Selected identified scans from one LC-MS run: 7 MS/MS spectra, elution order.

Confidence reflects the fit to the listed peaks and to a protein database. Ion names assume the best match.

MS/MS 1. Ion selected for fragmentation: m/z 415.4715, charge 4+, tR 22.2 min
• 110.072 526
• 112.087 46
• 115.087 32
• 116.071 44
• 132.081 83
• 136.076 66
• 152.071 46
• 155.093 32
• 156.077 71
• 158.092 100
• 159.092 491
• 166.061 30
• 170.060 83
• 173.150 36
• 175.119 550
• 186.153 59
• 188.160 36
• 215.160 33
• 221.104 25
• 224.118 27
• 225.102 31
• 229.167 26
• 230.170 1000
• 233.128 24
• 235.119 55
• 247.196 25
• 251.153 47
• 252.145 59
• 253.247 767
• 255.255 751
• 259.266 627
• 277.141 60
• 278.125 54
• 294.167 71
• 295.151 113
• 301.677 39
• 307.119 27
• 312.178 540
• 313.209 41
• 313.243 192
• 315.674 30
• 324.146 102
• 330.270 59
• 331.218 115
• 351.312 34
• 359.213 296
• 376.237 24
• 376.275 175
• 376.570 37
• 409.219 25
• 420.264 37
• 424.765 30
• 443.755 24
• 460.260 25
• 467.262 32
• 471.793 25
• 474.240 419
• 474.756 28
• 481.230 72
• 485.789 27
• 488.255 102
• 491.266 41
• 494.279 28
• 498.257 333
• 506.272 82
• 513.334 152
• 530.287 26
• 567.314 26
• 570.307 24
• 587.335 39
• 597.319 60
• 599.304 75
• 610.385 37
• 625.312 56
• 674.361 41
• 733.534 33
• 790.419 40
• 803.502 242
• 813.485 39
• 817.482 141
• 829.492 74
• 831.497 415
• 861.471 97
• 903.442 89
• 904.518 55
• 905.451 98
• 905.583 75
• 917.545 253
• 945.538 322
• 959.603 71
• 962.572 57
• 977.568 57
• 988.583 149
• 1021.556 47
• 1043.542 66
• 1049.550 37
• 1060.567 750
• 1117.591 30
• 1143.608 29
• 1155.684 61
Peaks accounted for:
y1 +R 175.119
y2 +H 312.178
y3 +W 498.257
y4 +T 599.304
b1 +[+229.1629]-E 359.213
b2 +D 474.240
b3 +K[+229.1629] 831.497
b4 +N 945.538
b5 +D 1060.567
y1-NH3 158.092
y2-H2O 294.167
y2-NH3 295.151
y3-NH3 481.230
b3-H2O 813.485
b5-NH3 1043.542
b6-H2O 1143.608
a1 331.218
a3 803.502
a4 917.545
int(WH) 324.146
int(DK[+229.1629]N) 587.335
immonium H 110.072
immonium R-NH3 112.087
immonium W 159.092
cleaved tag 230.170
Peptide matches:
#1 [+229.1629]-EDK[+229.1629]NDTWHR (almost certain)
Precursor neutral mass: 1657.857 Da | Order not shown by the fragments: none
Probable second peptide in the scan: [+229.1629]-RDEK[+229.1629]PAPYAR/4 at m/z 415.99, with y3 409.219, y4 506.272, y6 674.361, b6 1155.684

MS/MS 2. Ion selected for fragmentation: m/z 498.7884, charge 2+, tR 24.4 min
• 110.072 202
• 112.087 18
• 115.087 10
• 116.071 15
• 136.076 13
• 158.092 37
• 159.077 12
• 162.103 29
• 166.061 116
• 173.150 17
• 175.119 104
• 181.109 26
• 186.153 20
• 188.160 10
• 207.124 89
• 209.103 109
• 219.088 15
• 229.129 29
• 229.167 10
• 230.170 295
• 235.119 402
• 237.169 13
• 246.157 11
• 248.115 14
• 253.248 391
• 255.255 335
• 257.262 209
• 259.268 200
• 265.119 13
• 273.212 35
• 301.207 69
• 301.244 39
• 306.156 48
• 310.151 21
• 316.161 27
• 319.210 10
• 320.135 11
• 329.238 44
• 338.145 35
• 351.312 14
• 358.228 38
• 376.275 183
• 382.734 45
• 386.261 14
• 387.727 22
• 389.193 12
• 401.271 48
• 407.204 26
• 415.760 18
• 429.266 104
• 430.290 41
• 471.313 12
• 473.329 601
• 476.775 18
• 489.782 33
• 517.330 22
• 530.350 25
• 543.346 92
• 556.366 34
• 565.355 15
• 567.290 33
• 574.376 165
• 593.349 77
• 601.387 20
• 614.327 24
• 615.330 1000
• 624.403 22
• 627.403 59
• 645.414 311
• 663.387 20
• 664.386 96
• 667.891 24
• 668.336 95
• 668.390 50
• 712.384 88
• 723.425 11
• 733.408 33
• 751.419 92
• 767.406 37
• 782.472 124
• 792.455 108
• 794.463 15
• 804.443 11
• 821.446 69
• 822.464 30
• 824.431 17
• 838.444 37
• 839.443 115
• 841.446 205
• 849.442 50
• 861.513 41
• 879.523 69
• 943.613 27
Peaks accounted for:
y1 +R 175.119
y2 +A 246.157
y5 +YAS 567.290
y6 +T 668.336
b1 +[+229.1629]-V 329.238
b2 +T 430.290
b3 +Y 593.349
b4 +A 664.386
b5 +S 751.419
b6 +A 822.464
y1-NH3 158.092
y2-NH3 229.129
y3-NH3 316.161
b5-H2O 733.408
b6-H2O 804.443
a1 301.244
a3 565.355
a5 723.425
a6 794.463
precursor-H2O²⁺ 489.782
immonium R-NH3 112.087
immonium Y 136.076
cleaved tag 230.170
Peptide matches:
#1 [+229.1629]-VTYASAR (highly likely)
Precursor neutral mass: 995.562 Da | Order not shown by the fragments: none

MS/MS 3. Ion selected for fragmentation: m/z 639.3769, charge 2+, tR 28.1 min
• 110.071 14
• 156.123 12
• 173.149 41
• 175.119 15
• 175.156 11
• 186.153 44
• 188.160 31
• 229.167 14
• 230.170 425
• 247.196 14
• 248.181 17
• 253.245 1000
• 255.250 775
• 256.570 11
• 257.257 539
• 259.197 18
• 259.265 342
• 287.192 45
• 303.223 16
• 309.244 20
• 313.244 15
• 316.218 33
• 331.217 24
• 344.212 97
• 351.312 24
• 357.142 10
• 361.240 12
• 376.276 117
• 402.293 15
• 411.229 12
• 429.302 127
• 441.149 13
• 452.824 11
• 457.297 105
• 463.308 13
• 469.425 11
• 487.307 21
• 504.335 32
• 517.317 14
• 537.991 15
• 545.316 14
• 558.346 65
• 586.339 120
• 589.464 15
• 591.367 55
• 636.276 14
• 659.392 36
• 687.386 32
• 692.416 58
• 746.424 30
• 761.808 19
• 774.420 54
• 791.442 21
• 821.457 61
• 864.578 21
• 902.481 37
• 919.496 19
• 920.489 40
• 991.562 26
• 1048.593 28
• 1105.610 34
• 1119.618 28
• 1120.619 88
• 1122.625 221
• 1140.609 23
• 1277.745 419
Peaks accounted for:
y1 +K[+229.1629] 376.276
y2 +Q 504.335
y3 +S 591.367
y4 +T 692.416
y5 +E 821.457
y5²⁺ 411.229
y7 +GI 991.562
b1 +[+229.1629]-G 287.192
b2 +G 344.212
b3 +I 457.297
b4 +E 586.339
b5 +T 687.386
b6 +S 774.420
b7 +Q 902.481
y2-NH3 487.307
a1 259.197
a2 316.218
a3 429.302
a4 558.346
a5 659.392
a6 746.424
precursor 1277.745
cleaved tag 230.170
Peptide matches:
#1 [+229.1629]-GGIETSQK[+229.1629] (almost certain)
Precursor neutral mass: 1276.739 Da | Order not shown by the fragments: none

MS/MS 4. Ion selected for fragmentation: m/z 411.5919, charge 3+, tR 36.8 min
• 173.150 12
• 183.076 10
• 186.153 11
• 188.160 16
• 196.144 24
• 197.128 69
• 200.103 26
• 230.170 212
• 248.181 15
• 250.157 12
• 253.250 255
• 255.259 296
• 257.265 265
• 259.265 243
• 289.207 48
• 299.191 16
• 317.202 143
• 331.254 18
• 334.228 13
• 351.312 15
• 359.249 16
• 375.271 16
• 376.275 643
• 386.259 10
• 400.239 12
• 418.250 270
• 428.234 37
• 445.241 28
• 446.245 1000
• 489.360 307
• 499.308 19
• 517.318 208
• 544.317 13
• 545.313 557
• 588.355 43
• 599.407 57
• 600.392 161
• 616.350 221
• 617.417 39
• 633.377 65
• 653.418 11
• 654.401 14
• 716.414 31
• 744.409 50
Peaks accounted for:
y1 +K[+229.1629] 376.275
y2 +I 489.360
y3 +Q 617.417
b1 +[+229.1629]-S 317.202
b2 +E 446.245
b3 +V 545.313
b4 +A 616.350
b5 +Q 744.409
y1-NH3 359.249
y3-H2O 599.407
y3-NH3 600.392
b2-H2O 428.234
a1 289.207
a2 418.250
a3 517.318
a4 588.355
a5 716.414
int(AQ) 200.103
cleaved tag 230.170
Peptide matches:
#1 [+229.1629]-SEVAQIK[+229.1629] (almost certain)
Precursor neutral mass: 1231.754 Da | Order not shown by the fragments: none

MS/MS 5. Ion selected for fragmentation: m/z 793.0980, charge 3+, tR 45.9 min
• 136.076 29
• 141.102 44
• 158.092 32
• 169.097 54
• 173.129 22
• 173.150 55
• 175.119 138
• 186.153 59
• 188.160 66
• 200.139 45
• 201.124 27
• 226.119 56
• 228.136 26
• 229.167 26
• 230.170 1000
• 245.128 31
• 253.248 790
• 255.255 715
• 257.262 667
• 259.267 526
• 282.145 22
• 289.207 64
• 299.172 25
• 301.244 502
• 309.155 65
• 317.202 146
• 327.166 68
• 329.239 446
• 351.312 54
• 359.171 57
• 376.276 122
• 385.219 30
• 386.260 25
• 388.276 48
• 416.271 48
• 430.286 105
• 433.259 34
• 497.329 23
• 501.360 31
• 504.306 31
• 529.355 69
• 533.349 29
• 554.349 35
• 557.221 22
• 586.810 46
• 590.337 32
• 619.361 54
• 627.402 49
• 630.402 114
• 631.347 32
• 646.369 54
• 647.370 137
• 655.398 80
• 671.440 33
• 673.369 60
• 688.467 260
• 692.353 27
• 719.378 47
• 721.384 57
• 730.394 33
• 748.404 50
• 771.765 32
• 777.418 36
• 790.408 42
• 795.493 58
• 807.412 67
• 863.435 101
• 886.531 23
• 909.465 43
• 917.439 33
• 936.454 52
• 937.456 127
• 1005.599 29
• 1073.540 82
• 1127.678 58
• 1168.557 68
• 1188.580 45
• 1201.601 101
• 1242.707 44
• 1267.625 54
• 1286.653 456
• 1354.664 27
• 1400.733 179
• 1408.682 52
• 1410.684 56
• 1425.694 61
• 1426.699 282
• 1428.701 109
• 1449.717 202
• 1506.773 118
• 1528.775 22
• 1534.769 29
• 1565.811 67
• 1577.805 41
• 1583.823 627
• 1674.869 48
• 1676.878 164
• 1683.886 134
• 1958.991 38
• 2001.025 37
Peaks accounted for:
y1 +K[+229.1629] 376.276
y4 +GVR 688.467
b1 +[+229.1629]-V 329.239
b2 +T 430.286
b3 +V 529.355
b4 +T 630.402
y4-NH3 671.440
y6-CH4SO 886.531
y8-CH4SO 1127.678
y9-CH4SO 1242.707
y14-CH4SO 1683.886
a1 301.244
a3 501.360
precursor-CH4SO³⁺ 771.765
cleaved tag 230.170
Peptide matches:
#1 [+229.1629]-VTVTPGATDDQIM[+15.9949]DGVRK[+229.1629] (highly likely)
Precursor neutral mass: 2376.272 Da | Order not shown by the fragments: P5-D14, G15-R17

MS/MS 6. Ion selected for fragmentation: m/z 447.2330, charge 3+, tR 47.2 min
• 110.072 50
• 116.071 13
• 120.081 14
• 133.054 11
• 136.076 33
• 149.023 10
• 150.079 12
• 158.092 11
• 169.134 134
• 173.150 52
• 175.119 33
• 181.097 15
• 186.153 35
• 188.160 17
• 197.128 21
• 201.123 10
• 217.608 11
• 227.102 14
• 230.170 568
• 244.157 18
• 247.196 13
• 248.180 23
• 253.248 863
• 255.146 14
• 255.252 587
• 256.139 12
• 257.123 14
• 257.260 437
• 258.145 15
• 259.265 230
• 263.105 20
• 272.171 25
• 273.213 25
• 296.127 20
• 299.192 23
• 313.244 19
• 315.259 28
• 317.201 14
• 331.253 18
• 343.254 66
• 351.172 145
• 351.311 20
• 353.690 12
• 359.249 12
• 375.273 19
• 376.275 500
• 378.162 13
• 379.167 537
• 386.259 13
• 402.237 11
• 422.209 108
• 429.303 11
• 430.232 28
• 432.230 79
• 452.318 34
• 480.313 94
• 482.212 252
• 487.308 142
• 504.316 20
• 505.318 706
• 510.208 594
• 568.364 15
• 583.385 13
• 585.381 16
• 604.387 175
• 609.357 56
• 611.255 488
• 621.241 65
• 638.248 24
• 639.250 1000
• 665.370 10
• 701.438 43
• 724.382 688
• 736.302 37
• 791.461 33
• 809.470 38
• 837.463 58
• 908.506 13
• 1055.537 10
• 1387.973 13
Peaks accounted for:
y1 +K[+229.1629] 376.275
y2 +E 505.318
y3 +V 604.387
y4 +P 701.438
b1 +[+229.1629]-C[+45.9877] 379.167
b2 +M 510.208
b3 +E 639.250
b4 +P 736.302
y1-NH3 359.249
y2-H2O 487.308
y2-H2O²⁺ 244.157
b3-H2O 621.241
a1 351.172
a2 482.212
a3 611.255
int(PV-CO) 169.134
int(PV) 197.128
int(EP) 227.102
cleaved tag 230.170
Peptide matches:
#1 [+229.1629]-C[+45.9877]MEPVEK[+229.1629] (highly likely)
Precursor neutral mass: 1338.677 Da

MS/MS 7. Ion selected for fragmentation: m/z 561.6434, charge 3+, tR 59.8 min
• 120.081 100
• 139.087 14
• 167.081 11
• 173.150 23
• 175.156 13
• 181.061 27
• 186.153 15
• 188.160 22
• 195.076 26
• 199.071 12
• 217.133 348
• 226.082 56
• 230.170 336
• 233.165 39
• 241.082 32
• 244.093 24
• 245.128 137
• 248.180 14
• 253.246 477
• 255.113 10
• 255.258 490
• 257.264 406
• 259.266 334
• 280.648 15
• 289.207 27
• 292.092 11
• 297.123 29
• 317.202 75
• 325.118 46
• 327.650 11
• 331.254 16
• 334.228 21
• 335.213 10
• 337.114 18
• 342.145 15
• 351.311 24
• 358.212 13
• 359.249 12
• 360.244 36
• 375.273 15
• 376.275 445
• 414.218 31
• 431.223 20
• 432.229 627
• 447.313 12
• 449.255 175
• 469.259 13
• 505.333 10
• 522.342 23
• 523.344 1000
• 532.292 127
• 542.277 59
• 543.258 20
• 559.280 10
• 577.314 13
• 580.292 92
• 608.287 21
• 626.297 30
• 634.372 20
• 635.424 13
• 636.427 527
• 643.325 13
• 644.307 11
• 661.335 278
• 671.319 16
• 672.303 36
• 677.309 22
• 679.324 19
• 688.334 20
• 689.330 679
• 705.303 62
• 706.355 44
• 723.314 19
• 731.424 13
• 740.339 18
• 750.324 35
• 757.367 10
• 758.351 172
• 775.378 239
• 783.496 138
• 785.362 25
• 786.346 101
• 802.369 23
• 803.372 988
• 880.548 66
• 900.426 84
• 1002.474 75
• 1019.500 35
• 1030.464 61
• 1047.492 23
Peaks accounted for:
y1 +K[+229.1629] 376.275
y2 +F 523.344
y3 +I 636.427
y4 +F 783.496
y5 +P 880.548
b1 +[+229.1629]-S 317.202
b2 +D 432.229
b4 +QE 689.330
b5 +N 803.372
b6 +P 900.426
b7 +F 1047.492
y1-NH3 359.249
y2-H2O 505.333
b2-H2O 414.218
b3-H2O 542.277
b3-NH3 543.258
b4-H2O 671.319
b4-NH3 672.303
b5-H2O 785.362
b5-NH3 786.346
b7-NH3 1030.464
a1 289.207
a3 532.292
a4 661.335
a5 775.378
a7 1019.500
int(PF-CO) 217.133
int(DQ) 244.093
int(PF) 245.128
int(PFI) 358.212
immonium F 120.081
cleaved tag 230.170
Peptide matches:
#1 [+229.1629]-SDQENPFIFK[+229.1629] (almost certain)
Precursor neutral mass: 1681.908 Da | Order not shown by the fragments: Q3-E4

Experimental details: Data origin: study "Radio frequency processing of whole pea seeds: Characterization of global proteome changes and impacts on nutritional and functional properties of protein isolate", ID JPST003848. The biological source of the sample is Lathyrus oleraceus subsp. oleraceus. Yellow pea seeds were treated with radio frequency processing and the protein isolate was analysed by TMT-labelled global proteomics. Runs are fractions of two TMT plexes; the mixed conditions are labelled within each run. The sample: material: seed protein isolate. Proteolysis was carried out with trypsin. Instrument for these spectra: Q Exactive.